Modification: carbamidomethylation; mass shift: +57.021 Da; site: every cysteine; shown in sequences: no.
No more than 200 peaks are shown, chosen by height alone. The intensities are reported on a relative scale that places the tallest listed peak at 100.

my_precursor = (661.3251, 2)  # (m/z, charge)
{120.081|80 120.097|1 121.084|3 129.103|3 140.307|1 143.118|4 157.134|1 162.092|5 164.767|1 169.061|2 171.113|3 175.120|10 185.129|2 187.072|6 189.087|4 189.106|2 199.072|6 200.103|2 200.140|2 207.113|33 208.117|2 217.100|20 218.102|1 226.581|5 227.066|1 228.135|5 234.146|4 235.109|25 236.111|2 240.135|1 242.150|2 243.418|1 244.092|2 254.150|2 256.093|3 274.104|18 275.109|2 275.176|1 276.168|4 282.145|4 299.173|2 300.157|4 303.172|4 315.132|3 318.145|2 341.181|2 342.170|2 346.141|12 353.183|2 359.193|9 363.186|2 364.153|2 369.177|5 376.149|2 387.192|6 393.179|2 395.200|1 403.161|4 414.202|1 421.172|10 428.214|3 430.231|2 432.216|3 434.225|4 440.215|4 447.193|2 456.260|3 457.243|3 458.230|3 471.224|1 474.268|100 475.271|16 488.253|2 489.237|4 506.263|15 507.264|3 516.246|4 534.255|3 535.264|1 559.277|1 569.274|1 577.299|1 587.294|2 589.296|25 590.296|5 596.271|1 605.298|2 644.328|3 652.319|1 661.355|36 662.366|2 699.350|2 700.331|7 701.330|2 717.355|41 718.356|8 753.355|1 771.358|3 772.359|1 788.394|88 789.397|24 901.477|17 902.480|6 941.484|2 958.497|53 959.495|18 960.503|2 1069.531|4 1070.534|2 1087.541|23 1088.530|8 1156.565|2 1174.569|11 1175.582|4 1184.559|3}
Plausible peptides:
  FSQ[Deamidated]GLAQDPTTR	almost certain, 99%
Modifications: deamidation on Q3
Calculated mass: 1320.6310 Da
Precursor error: +3.5 ppm
Bonds covered: 10 of 11
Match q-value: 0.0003
Observed mass: 1320.636 Da
Order taken from the database: P9-T10
Explained peaks: [(120.081, "imm F"), (121.084, "imm F M+1"), (143.118, "internal GL-28"), (157.134, "internal LA-28"), (171.113, "internal GL"), (175.120, "y1"), (185.129, "internal LA"), (187.072, "internal Q[Deamidated]G"), (200.103, "internal AQ"), (207.113, "a2"), (208.117, "a2 M+1"), (217.100, "b2-18"), (218.102, "b2-18 M+1"), (235.109, "b2"), (236.111, "b2 M+1"), (242.150, "internal GLA"), (244.092, "internal QD"), (256.093, "internal SQ[Deamidated]G-18"), (274.104, "internal SQ[Deamidated]G"), (275.109, "internal SQ[Deamidated]G M+1"), (276.168, "y2"), (300.157, "internal Q[Deamidated]GL"), (315.132, "internal AQD"), (346.141, "b3-18"), (364.153, "b3"), (387.192, "internal SQ[Deamidated]GL"), (393.179, "a4"), (403.161, "b4-18"), (421.172, "b4"), (428.214, "internal LAQD"), (456.260, "y4-18"), (457.243, "y4-17"), (474.268, "y4"), (475.271, "y4 M+1"), (506.263, "a5"), (507.264, "a5 M+1"), (516.246, "b5-18"), (534.255, "b5"), (577.299, "a6"), (589.296, "y5"), (590.296, "y5 M+1"), (605.298, "b6"), (652.319, "parent-18^2"), (699.350, "y6-18"), (700.331, "y6-17"), (701.330, "y6-17 M+1"), (717.355, "y6"), (718.356, "y6 M+1"), (771.358, "y7-17"), (772.359, "y7-17 M+1"), (788.394, "y7"), (789.397, "y7 M+1"), (901.477, "y8"), (902.480, "y8 M+1"), (958.497, "y9"), (959.495, "y9 M+1"), (960.503, "y9 M+2"), (1069.531, "y10-18"), (1070.534, "y10-18 M+1"), (1087.541, "y10"), (1156.565, "y11-18"), (1174.569, "y11"), (1175.582, "y11 M+1")]

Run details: The specimen is from Arabidopsis thaliana. Sample details: strain: Col-0; genotype: wild type; treatment: 15N metabolic labelling. Digestion: trypsin. Setup: Orbitrap Exploris 240, HCD.